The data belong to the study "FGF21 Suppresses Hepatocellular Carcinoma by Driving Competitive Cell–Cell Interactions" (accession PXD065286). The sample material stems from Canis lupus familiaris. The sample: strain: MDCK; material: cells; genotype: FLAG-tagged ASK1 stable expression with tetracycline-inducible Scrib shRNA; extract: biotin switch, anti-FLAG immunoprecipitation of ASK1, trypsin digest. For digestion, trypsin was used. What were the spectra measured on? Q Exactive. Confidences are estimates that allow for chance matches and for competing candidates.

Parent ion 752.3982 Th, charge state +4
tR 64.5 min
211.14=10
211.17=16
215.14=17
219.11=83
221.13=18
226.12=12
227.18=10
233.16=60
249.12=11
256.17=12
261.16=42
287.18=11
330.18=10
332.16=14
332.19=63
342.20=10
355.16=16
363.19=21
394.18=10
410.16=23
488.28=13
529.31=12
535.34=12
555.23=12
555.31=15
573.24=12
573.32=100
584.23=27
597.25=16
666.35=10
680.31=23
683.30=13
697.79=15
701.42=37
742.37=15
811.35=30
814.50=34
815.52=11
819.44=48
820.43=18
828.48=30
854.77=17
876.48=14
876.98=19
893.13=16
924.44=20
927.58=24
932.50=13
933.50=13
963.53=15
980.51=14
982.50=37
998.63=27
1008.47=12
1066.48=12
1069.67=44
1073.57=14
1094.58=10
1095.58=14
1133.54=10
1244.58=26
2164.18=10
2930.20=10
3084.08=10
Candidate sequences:
1. AFLLMASQHQQPQENDVAALLKPISEK: 0.90
PTMs: none; Precursor error: -0.2 ppm; Matched intensity: 56%; Backbone bonds with an ion: 11 of 26; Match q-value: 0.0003
Ion assignments: 211.14 [internal-PI], 219.11 [b2], 226.12 [internal-QP], 227.18 [internal-LL], 233.16 [internal-FL-CO], 256.17 [internal-AAL], 261.16 [internal-FL], 332.19 [b3], 355.16 [internal-PQE], 363.19 [y3], 394.18 [internal-QHQ], 535.34 [y10++], 555.31 [y5-H2O], 573.32 [y5], 584.23 [internal-PQEND], 683.30 [internal-PQENDV], 701.42 [y6], 814.50 [y7], 819.44 [y15-NH3++], 854.77 [y23+++], 876.48 [y16++], 876.98 [y16++ isotope], 927.58 [y8], 998.63 [y9], 1069.67 [y10]